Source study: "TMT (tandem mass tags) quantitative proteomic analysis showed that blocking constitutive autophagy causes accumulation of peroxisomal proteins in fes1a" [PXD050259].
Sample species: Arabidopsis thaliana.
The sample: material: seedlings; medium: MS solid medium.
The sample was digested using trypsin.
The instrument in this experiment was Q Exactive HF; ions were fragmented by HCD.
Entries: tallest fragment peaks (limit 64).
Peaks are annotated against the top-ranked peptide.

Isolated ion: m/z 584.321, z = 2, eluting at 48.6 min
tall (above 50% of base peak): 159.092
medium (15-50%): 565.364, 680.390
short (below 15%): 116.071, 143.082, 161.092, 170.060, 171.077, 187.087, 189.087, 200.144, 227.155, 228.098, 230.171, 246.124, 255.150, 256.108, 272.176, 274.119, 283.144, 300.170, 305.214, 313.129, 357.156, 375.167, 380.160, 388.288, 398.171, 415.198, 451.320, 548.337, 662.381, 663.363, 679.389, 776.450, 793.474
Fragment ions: 451.320 (y1), 565.364 (y2), 680.390 (y3), 793.474 (y4), 189.087 (b2), 375.167 (b3), 548.337 (y2-NH3), 662.381 (y3-H2O), 663.363 (y3-NH3), 776.450 (y4-NH3), 171.077 (b2-H2O), 357.156 (b3-H2O), 161.092 (a2), 246.124 (internal SW-CO), 256.108 (internal SW-H2O), 272.176 (internal WL-CO), 274.119 (internal SW), 300.170 (internal WL), 415.198 (internal WLD), 159.092 (immonium W), 305.214 (intact tag)
Proposed peptide: TSWLDNK[TMTpro] (confidence 0.99)
Mods: a TMTpro tag on K7; Chemical formula: C46[13C]7H83N11[15N]2O16; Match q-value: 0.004; Neutral mass: 1166.627 Da; Residues the ladder does not order: T1-S2